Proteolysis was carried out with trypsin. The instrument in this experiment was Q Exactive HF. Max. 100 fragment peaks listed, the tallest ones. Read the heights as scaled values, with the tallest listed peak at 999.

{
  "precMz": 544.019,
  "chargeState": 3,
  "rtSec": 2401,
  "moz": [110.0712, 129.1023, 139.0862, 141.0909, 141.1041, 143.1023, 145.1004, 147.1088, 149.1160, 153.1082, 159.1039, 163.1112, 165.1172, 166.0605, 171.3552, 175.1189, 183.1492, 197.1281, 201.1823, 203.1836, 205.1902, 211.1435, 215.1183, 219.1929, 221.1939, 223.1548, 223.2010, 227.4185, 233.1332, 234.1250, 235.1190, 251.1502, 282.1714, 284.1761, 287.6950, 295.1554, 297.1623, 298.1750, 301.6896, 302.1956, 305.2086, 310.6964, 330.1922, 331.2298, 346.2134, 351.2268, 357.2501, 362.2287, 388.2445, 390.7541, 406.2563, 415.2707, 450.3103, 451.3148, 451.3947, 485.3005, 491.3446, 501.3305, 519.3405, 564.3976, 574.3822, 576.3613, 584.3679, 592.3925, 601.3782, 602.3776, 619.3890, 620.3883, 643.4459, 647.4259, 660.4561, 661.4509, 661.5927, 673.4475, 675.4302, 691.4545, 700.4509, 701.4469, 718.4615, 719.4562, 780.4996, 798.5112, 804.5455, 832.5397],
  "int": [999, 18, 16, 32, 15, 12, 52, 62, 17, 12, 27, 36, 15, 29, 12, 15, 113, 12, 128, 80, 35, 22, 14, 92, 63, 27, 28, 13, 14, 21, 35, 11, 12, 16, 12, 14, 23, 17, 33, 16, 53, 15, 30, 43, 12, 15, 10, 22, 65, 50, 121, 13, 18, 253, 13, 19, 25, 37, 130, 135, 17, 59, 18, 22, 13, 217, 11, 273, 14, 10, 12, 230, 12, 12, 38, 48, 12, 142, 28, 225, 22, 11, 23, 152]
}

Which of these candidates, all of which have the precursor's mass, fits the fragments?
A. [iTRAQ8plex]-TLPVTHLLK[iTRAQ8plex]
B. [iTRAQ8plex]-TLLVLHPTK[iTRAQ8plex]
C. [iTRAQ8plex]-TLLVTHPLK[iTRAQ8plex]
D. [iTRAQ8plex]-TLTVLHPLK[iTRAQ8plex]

Option D.

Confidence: 0.99
Identified fragments: 451.3148 is y1+ | 564.3976 is y2+ | 661.4509 is y3+ | 331.2298 is y3++ | 798.5112 is y4+ | 406.2563 is b1+ | 519.3405 is b2+ | 620.3883 is b3+ | 719.4562 is b4+ | 832.5397 is b5+ | 485.3005 is b6++ | 780.4996 is y4-H2O+ | 501.3305 is b2-H2O+ | 602.3776 is b3-H2O+ | 701.4469 is b4-H2O+ | 491.3446 is a2+ | 592.3925 is a3+ | 804.5455 is a5+ | 183.1492 is int. PL-CO | 211.1435 is int. PL | 223.1548 is int. LH-CO | 235.1190 is int. HP | 251.1502 is int. LH | 110.0712 is immonium H | 305.2086 is cleaved tag